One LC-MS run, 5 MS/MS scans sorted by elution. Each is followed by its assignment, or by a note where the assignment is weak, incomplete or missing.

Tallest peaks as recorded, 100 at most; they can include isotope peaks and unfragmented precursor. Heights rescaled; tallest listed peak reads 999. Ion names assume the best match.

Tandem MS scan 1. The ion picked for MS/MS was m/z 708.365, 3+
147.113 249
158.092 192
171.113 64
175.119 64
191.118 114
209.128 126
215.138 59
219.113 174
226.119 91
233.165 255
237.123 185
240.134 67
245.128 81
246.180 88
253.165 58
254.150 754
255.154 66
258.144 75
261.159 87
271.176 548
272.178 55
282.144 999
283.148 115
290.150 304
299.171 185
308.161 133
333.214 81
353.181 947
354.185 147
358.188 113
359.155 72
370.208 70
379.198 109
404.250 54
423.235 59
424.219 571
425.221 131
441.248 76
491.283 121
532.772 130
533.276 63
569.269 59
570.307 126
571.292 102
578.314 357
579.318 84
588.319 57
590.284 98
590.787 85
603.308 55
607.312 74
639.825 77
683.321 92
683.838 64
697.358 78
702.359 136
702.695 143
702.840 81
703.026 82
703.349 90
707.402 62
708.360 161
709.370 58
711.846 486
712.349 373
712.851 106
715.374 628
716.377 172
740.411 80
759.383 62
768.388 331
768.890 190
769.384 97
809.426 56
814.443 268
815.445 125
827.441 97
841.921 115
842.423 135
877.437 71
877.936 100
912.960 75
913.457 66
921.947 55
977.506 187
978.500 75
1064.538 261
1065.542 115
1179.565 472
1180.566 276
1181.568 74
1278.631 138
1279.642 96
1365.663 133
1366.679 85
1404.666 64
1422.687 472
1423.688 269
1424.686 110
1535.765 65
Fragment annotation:
147.11	y1
246.18	y2
333.21	y3
404.25	y4
491.28	y5
578.31	y6
715.37	y7
358.19	y7^2
814.44	y8
977.51	y9
1064.54	y10
532.77	y10^2
1179.57	y11
590.28	y11^2
1278.63	y12
639.83	y12^2
1365.66	y13
1422.69	y14
711.85	y14^2
1535.77	y15
768.39	y15^2
841.92	y16^2
877.44	y17^2
912.96	y18^2
299.17	b2
370.21	b3
441.25	b4
588.32	b5
697.36	y7-18
1404.67	y14-18
702.84	y14-18^2
759.38	y15-18^2
282.14	b2-17
353.18	b3-17
423.24	b4-18
424.22	b4-17
570.31	b5-18
571.29	b5-17
740.41	b7-18
827.44	b8-18
158.09	a1
271.18	a2
702.36	precursor-18^3
708.36	precursor^3
171.11	int(IG)
191.12	int(AF-28)
219.11	int(AF)
233.17	int(FI-28)
240.13	int(IGS-18)
258.14	int(IGS)
261.16	int(FI)
290.15	int(AAF)
359.16	int(GSVD)
272.18	a2 iso1
283.15	b2-17 iso1
354.19	b3-17 iso1
425.22	b4-17 iso1
533.28	y10^2 iso1
579.32	y6 iso1
590.79	y11^2 iso1
702.70	precursor-18^3 iso1
703.03	precursor-18^3 iso2
712.35	y14^2 iso1
712.85	y14^2 iso2
716.38	y7 iso1
768.89	y15^2 iso1
815.45	y8 iso1
842.42	y16^2 iso1
877.94	y17^2 iso1
913.46	y18^2 iso1
1065.54	y10 iso1
1180.57	y11 iso1
1181.57	y11 iso2
1279.64	y12 iso1
1423.69	y14 iso1
1424.69	y14 iso2
Matches: {"[Carbamidomethyl]-QLAAFIGSVDSYVHSSASVK": "very low, 25%"}

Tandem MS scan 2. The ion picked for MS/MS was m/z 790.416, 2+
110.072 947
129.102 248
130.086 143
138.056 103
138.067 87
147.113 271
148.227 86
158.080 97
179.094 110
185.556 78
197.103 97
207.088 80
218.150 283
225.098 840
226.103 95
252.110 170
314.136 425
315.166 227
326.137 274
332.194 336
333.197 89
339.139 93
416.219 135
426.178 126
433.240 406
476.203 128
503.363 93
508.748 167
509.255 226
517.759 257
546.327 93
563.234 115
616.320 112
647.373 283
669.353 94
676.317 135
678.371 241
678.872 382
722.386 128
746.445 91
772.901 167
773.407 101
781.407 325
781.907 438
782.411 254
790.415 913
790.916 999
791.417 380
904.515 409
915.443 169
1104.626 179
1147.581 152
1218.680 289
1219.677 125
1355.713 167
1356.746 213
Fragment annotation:
147.11	y1
218.15	y2
332.19	y3
433.24	y4
546.33	y5
647.37	y6
746.45	y7
904.52	y9
1104.63	y11
1218.68	y12
1355.71	y13
678.37	y13^2
225.10	b2
476.20	b4
563.23	b5
676.32	b6
517.76	b10^2
1147.58	b11
129.10	y1-18
130.09	y1-17
315.17	y3-17
416.22	y4-17
669.35	y13-18^2
207.09	b2-18
915.44	b9-18
508.75	b10-18^2
197.10	a2
781.41	precursor-18^2
781.91	precursor-17^2
790.42	precursor^2
252.11	int(HN)
339.14	int(SHN)
110.07	H immonium
226.10	b2 iso1
333.20	y3 iso1
678.87	y13^2 iso1
782.41	precursor-17^2 iso1
790.92	precursor^2 iso1
791.42	precursor^2 iso2
1219.68	y12 iso1
Matches: {"HSHNSIGTVTLTNAK": "very high, 99%"}
Share of listed intensity explained: 82%
Cleavage: one end was not made by the enzyme

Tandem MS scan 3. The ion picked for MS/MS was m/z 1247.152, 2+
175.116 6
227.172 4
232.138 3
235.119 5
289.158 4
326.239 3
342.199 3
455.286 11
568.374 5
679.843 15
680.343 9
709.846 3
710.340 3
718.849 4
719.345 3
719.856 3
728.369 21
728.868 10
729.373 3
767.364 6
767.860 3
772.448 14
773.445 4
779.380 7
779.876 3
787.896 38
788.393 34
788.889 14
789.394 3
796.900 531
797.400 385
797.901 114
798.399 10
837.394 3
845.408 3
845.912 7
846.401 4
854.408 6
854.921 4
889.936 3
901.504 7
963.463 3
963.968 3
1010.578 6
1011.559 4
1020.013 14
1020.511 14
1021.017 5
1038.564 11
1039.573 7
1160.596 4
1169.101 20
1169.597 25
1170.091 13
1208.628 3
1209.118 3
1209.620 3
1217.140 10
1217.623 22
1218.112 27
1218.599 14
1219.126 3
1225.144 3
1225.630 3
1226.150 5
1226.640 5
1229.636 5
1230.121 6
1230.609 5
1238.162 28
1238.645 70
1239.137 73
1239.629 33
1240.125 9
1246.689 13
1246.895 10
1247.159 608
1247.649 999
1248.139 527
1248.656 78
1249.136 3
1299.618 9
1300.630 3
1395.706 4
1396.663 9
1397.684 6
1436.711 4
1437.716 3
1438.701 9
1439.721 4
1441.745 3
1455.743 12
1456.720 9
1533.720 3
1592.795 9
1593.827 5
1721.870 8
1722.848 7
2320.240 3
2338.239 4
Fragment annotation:
175.12	y1
232.14	y2
289.16	y3
772.45	y9
679.84	y16^2
1455.74	y17
728.37	y17^2
854.41	y19^2
889.94	y20^2
963.46	y21^2
1020.01	y22^2
227.17	b2
326.24	b3
455.29	b4
568.37	b5
901.50	b8
1038.56	b9
1592.80	b16
796.90	b16^2
1721.87	b17
1438.70	y17-17
845.41	y19-18^2
845.91	y19-17^2
787.90	b16-18^2
1238.16	precursor-18^2
1238.65	precursor-17^2
235.12	int(HP)
680.34	y16^2 iso1
728.87	y17^2 iso1
729.37	y17^2 iso2
773.45	y9 iso1
788.39	b16-18^2 iso1
788.89	b16-18^2 iso2
789.39	b16-18^2 iso3
797.40	b16^2 iso1
797.90	b16^2 iso2
798.40	b16^2 iso3
963.97	y21^2 iso1
1020.51	y22^2 iso1
1021.02	y22^2 iso2
1039.57	b9 iso1
1239.14	precursor-17^2 iso1
1239.63	precursor-17^2 iso2
1240.13	precursor-17^2 iso3
Matches: {"LLVEIFADHPGQSGGAEAAGGGK[Trimethyl]GGR": "very low, 35%"}

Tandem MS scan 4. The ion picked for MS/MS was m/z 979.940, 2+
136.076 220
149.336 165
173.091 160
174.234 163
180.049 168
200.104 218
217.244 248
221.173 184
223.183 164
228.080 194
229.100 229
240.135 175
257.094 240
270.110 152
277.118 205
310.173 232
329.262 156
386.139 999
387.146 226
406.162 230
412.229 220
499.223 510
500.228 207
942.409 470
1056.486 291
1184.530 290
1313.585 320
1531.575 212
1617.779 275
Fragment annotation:
310.17	y2
942.41	y8
1184.53	y10
1313.59	y11
257.09	b2
386.14	b3
499.22	b4
229.10	a2
277.12	int(FE)
406.16	int(FEE)
136.08	Y immonium
387.15	b3 iso1
500.23	b4 iso1
Matches: {"C[Pyro-carbamidomethyl]LELFEELTEDADTYK": "low, 40%"}

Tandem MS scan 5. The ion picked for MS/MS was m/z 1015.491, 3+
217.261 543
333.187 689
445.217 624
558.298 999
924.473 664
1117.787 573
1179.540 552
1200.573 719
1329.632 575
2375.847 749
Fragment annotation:
333.19	y3
924.47	y8
1200.57	y10
1329.63	y11
445.22	b4
558.30	b5
Matches: {"MLAEIIAEVDADGSGELEFEEFTTLASR via the M+1 peak": "low, 60%"}

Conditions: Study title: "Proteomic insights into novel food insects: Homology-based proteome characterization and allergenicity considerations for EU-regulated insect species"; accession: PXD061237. Sample details: material: dried whole insect powder. Cleaved with trypsin. Source instrument: Q Exactive HF.